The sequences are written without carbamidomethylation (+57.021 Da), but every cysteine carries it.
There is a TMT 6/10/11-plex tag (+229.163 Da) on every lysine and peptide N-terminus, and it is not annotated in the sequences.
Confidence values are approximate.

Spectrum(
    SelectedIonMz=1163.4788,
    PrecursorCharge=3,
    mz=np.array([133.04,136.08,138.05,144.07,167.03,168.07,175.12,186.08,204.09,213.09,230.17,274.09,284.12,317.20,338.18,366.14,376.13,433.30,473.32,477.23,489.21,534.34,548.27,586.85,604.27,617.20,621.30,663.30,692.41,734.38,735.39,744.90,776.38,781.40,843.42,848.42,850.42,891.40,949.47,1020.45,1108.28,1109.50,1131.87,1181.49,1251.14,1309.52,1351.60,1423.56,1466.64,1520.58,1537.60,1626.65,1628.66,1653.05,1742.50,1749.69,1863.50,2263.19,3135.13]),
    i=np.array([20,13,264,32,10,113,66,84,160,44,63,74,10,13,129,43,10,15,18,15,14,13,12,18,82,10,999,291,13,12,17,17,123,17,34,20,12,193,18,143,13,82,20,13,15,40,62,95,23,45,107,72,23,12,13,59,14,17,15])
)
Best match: SCADIDECENNPDICDGGQCTNIPGEYR
Assignment confidence: 0.99
Modifications: only the fixed ones
Calculated mass: 3487.4224 Da
Bond coverage: 21 of 27
Taxon: Homo sapiens
Measured neutral mass: 3487.415 Da
Residues whose order the peaks leave open: C8-E9, P12-D13, G17-Q19, P24-E26
Fragment annotation:
C(cam) immonium: 133.04
Y immonium: 136.08
y1: 175.12
internal-PD: 213.09
cleaved tag: 230.17
internal-PGE: 284.12
b1: 317.20
y2: 338.18
internal-CTN: 376.13
b2: 477.23
b3: 548.27
y5-NH3: 604.27
y5: 621.30
b4: 663.30
y6: 734.38
b5: 776.38
y7: 848.42
b6: 891.40
y8: 949.47
b7: 1020.45
y9: 1109.50
b9: 1309.52
y12: 1351.60
b10: 1423.56
y13: 1466.64
b11-NH3: 1520.58
b11: 1537.60
y14: 1626.65
b13: 1749.69

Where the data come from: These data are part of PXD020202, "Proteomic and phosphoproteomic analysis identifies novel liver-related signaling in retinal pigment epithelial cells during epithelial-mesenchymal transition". The sample was obtained from Homo sapiens. Recorded for this sample: strain: hiPSC-derived retinal pigment epithelium (from IMR-90 fibroblast iPSCs); material: cells. Protein cleavage by trypsin. Acquired on Q Exactive. Peaks come from MaxQuant's processed lists, in which most multiply charged fragments are given as 1+.